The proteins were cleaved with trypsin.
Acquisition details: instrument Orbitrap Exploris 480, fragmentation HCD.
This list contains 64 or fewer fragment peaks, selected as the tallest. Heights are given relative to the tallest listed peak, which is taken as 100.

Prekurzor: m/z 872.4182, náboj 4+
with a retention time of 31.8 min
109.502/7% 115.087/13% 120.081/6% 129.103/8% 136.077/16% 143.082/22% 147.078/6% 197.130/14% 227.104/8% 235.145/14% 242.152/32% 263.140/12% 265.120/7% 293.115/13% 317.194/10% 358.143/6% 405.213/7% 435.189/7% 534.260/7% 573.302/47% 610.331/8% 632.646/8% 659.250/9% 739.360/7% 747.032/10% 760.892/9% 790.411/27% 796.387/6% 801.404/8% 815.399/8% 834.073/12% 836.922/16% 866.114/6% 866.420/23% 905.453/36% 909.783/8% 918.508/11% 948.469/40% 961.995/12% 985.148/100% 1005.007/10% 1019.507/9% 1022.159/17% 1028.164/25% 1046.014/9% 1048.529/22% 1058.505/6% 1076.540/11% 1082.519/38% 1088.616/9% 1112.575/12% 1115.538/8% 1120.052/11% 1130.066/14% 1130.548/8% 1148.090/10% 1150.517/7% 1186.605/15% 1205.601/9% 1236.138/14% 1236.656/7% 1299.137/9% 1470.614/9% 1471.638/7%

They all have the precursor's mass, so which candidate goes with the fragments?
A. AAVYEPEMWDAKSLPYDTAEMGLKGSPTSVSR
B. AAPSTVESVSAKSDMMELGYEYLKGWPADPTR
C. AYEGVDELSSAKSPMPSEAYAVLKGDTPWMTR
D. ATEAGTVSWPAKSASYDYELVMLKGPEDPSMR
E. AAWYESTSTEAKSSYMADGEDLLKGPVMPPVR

Answer: A (AAVYEPEMWDAKSLPYDTAEMGLKGSPTSVSR). In terms of matched b and y ions, the counts are 22 for A, 2 for B, 0 for C, 1 for D and 2 for E.

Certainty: 0.90
Identified fragments:
a2	115.087
imm(Y)	136.077
b2	143.082
internal EP	227.104
internal VY-CO	235.145
b3	242.152
internal VY	263.140
internal YE-CO	265.120
internal YE	293.115
internal PEM	358.143
b4	405.213
b5	534.260
y12^2	610.331
y18^3	632.646
internal PEMWD	659.250
y15^2	760.892
y8	790.411
b14^2	796.387
y25^3	909.783
y9	918.508
y18^2	948.469
y27^3	985.148
y19^2	1005.007
y28^3	1028.164
y20^2	1048.529
y29^3	1082.519
y11	1088.616
y21^2	1112.575
y30^3	1115.538
y22^2	1148.090
y23^2	1205.601